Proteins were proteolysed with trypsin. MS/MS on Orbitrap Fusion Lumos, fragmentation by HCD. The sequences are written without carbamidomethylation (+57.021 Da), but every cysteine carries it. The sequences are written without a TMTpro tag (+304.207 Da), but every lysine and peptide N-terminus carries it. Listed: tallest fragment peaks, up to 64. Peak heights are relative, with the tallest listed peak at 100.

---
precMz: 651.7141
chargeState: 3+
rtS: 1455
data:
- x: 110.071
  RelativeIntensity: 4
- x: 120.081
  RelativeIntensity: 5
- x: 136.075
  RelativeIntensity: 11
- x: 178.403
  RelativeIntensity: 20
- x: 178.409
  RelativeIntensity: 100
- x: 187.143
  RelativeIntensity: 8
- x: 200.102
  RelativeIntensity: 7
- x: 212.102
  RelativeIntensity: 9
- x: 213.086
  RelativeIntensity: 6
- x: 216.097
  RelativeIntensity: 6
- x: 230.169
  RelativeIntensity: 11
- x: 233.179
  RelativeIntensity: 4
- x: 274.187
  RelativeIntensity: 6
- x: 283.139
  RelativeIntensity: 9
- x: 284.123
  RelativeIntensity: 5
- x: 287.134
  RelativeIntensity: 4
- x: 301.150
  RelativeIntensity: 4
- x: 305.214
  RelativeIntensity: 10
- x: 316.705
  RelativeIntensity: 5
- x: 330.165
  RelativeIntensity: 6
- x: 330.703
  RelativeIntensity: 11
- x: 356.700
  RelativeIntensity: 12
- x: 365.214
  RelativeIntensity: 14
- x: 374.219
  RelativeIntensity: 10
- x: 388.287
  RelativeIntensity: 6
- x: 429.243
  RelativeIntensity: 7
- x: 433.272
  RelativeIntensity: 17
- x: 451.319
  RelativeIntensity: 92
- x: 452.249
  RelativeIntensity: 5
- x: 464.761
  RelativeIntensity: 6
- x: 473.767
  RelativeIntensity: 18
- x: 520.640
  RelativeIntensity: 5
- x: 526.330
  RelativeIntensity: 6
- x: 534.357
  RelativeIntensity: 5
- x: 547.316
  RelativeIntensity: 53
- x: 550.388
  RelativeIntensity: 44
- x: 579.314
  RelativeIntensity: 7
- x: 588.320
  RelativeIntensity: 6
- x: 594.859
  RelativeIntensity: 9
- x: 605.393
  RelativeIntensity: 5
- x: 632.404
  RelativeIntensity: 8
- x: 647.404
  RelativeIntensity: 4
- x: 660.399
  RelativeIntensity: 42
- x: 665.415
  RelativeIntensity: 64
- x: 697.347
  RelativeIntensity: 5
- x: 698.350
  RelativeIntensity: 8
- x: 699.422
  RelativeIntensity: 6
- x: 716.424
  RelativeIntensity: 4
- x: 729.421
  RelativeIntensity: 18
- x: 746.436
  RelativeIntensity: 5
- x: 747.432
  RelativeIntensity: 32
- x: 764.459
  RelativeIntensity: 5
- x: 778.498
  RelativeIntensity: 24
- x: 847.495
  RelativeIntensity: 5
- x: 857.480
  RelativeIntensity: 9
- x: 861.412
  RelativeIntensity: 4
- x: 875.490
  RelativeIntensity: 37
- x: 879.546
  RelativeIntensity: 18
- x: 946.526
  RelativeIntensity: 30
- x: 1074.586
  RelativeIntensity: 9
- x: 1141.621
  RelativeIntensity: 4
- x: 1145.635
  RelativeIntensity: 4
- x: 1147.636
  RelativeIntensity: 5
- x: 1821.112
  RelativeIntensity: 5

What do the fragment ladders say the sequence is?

Precursor m/z 651.7141 at 3+ works out to 1952.120 Da neutral mass.

Beginning at water plus a proton (19.018), read the y ions from the C-terminus:
y1 451.319: +432.301 = K(+304.21)
y2 550.388: +99.069 = V
y3 665.415: +115.027 = D
y4 778.498: +113.083 = L/I
y5 879.546: +101.048 = T
From: last y ion; to: whole peptide (MH+); difference: 1073.58 = an unread stretch

Reading from the N-terminal end, the b series starts at a proton (1.007):
b1 433.272: +432.265 = Q with the terminal +304.21
b2 547.316: +114.044 = N
b3 660.399: +113.083 = L/I
b4 747.432: +87.033 = S
b5 875.490: +128.058 = Q
b6 946.526: +71.036 = A
b7 1074.586: +128.060 = Q

Result: QNLSQAQTLDVK, 1952.119 Da (calculated). The ladders do not distinguish L from I.

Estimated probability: 99%
Ions assigned: {"200.10": "int. QA", "216.10": "int. SQ", "283.14": "int. AQT-H2O", "287.13": "int. SQA", "301.15": "int. AQT", "305.21": "whole tag", "330.17": "int. TLD", "433.27": "b1", "451.32": "y1", "547.32": "b2", "550.39": "y2", "632.40": "a3", "647.40": "y3-H2O", "660.40": "b3", "665.42": "y3", "729.42": "b4-H2O", "747.43": "b4", "778.50": "y4", "847.50": "a5", "857.48": "b5-H2O", "875.49": "b5", "879.55": "y5", "946.53": "b6", "1074.59": "b7"}